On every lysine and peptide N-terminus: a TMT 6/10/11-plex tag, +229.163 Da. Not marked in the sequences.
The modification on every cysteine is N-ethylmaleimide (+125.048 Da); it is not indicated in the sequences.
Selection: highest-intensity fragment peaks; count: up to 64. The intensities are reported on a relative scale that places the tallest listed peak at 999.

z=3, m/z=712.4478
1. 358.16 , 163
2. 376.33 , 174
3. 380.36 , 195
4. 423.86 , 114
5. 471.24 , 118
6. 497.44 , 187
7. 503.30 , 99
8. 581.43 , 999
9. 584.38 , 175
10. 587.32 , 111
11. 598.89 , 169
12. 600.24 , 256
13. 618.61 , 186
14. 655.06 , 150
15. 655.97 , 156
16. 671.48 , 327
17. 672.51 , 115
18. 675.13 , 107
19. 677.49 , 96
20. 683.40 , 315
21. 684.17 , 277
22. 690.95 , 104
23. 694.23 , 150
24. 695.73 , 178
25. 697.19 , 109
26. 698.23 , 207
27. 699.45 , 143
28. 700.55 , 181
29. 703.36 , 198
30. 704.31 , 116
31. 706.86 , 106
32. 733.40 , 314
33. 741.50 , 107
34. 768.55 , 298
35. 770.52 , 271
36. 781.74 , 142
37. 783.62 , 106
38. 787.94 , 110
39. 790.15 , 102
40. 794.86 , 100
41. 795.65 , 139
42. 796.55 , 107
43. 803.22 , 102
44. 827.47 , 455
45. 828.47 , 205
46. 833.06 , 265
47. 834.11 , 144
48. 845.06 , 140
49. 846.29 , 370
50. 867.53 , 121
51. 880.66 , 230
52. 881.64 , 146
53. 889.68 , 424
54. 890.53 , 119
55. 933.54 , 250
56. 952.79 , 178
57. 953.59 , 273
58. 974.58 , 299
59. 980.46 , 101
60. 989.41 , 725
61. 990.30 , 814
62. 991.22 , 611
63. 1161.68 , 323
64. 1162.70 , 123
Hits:
- QIEAVGFPAFIKK (0.99)
Modified residues: only the fixed ones | Formula: C94[13C]12H170N19[15N]3O23 | Precursor error: +4.3 ppm | Matched intensity: 45% | Backbone bonds with an ion: 11 of 12 | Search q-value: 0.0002 | Species: Mus musculus | Precursor neutral mass: 2134.322 Da
Peaks accounted for: 358.16 = b1 | 376.33 = y1 | 471.24 = b2 | 497.44 = y4++ | 581.43 = y6++ | 600.24 = b3 | 655.06 = y7++ | 671.48 = b4 | 672.51 = b4 isotope | 683.40 = y8++ | 733.40 = y2 | 768.55 = y10++ | 770.52 = b5 | 827.47 = b6 | 828.47 = b6 isotope | 833.06 = y11++ | 846.29 = y3 | 880.66 = b12++ or y12-H2O++ | 889.68 = y12++ | 974.58 = b7 | 1161.68 = y6 | 1162.70 = y6 isotope

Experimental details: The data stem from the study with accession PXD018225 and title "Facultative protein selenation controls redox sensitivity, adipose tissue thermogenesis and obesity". Origin (species): Mus musculus. Proteolysis: trypsin. Note that the data were acquired on LTQ Orbitrap Velos with CID fragmentation. Fragments were measured at unit resolution, so match them within 0.5 m/z.